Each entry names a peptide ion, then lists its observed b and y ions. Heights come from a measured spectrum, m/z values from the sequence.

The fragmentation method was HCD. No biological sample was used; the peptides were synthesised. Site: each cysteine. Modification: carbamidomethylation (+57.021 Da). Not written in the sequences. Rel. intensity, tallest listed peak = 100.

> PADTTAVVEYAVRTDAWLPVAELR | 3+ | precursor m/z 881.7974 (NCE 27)
169.097;34 "b2"|175.119;5 "y1"|284.124;58 "b3"|288.203;16 "y2"|342.706;6 "y6(2+)"|385.172;31 "b4"|486.219;17 "b5"|488.283;2 "y4"|557.257;29 "b6"|656.325;23 "b7"|
684.404;40 "y6"|687.357;4 "b13(2+)"|713.894;6 "y12(2+)"|737.880;1 "b14(2+)"|755.393;9 "b8"|763.428;6 "y13(2+)"|795.394;6 "b15(2+)"|797.488;9 "y7"|798.946;12 "y14(2+)"|830.912;6 "b16(2+)"|
880.478;33 "y15(2+)"|884.436;6 "b9"|923.952;6 "b17(2+)"|944.999;48 "y16(2+)"|980.494;11 "b18(2+)"|983.567;6 "y8"|994.534;100 "y17(2+)"|1044.068;76 "y18(2+)"|1047.499;2 "b10"|1054.604;16 "y9"|
1079.586;79 "y19(2+)"|1118.536;2 "b11"|1130.110;52 "y20(2+)"|1169.631;1 "y10"|1180.634;36 "y21(2+)"|1238.148;72 "y22(2+)"|1270.679;3 "y11"|1273.666;37 "y23(2+)"

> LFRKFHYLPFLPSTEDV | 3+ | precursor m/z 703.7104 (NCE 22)
118.086;8 "y1"|233.113;25 "y2"|362.156;3 "y3"|463.203;2 "y4"|553.319;10 "b8(2+)"|647.288;23 "y6"|731.922;100 "b11(2+)"|760.372;2 "y7"|780.448;5 "b12(2+)"|823.964;13 "b13(2+)"|
874.488;9 "b14(2+)"|939.009;44 "b15(2+)"|996.523;35 "b16(2+)"|1004.494;2 "y9"|1105.630;2 "b8"

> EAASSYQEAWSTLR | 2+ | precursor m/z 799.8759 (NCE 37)
175.119;53 "y1"|201.087;67 "b2"|272.124;21 "b3"|288.203;16 "y2"|359.156;3 "b4"|389.251;24 "y3"|446.188;2 "b5"|476.283;65 "y4"|662.362;65 "y5"|733.399;100 "y6"|
737.310;2 "b7"|862.442;92 "y7"|990.500;95 "y8"|1153.564;62 "y9"|1240.596;57 "y10"|1327.628;52 "y11"|1398.665;18 "y12"

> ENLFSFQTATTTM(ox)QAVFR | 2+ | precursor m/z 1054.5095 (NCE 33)
175.119;31 "y1"|244.093;100 "b2"|322.187;34 "y2"|357.177;62 "b3"|421.256;15 "y3"|492.293;13 "y4"|591.277;10 "b5"|620.352;14 "y5"|738.346;4 "b6"|767.387;15 "y6"|
866.404;3 "b7"|868.435;19 "y7"|969.482;27 "y8"|1070.530;36 "y9"|1141.567;37 "y10"|1242.615;44 "y11"|1370.673;22 "y12"|1517.742;12 "y13"|1604.774;4 "y14"

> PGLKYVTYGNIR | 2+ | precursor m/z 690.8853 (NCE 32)
155.081;51 "b2"|175.119;20 "y1"|268.166;38 "b3"|288.203;2 "y2"|396.261;22 "b4"|402.246;1 "y3"|459.267;10 "y4"|490.266;2 "b9(2+)"|557.306;14 "y9(2+)"|559.324;16 "b5"|
613.848;4 "y10(2+)"|622.331;15 "y5"|642.359;7 "y11(2+)"|658.392;12 "b6"|723.378;55 "y6"|759.440;2 "b7"|822.447;64 "y7"|922.503;2 "b8"|985.510;100 "y8"|1093.568;1 "b10"|
1113.605;23 "y9"|1226.689;3 "y10"|1283.711;4 "y11"

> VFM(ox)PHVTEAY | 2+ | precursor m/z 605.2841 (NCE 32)
182.081;100 "y1"|247.144;25 "b2"|253.118;30 "y2"|382.161;5 "y3"|394.180;12 "b3"|414.707;2 "b7(2+)"|479.229;2 "b8(2+)"|483.209;2 "y4"|582.277;5 "y5"|628.291;22 "b5"|
719.336;18 "y6"|727.360;16 "b6"|816.389;27 "y7"|828.407;10 "b7"|957.450;29 "b8"|963.424;13 "y8"|1028.487;22 "b9"|1110.492;8 "y9"

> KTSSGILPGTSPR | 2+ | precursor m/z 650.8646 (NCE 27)
230.150;17 "b2"|574.320;25 "b6"|614.326;100 "y6"|687.404;42 "b7"|727.410;42 "y7"|840.494;8 "y8"|897.515;25 "y9"|984.547;17 "y10"|1071.579;42 "y11"|1172.627;50 "y12"

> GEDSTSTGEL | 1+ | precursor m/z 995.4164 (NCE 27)
187.071;16 "b2"|261.145;7 "y2"|302.098;18 "b3"|318.166;15 "y3"|389.130;28 "b4"|419.214;31 "y4"|490.178;48 "b5"|506.246;82 "y5"|577.210;38 "b6"|607.293;34 "y6"|
678.258;53 "b7"|694.325;15 "y7"|735.279;32 "b8"|809.352;14 "y8"|864.322;100 "b9"

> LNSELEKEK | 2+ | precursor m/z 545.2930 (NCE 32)
147.113;20 "y1"|228.134;43 "b2"|276.155;8 "y2"|315.166;8 "b3"|388.213;3 "y6(2+)"|404.250;19 "y3"|431.729;12 "y7(2+)"|444.209;6 "b4"|488.751;40 "y8(2+)"|533.293;18 "y4"|
646.377;38 "y5"|775.420;26 "y6"|862.452;100 "y7"|943.473;6 "b8"|976.495;44 "y8"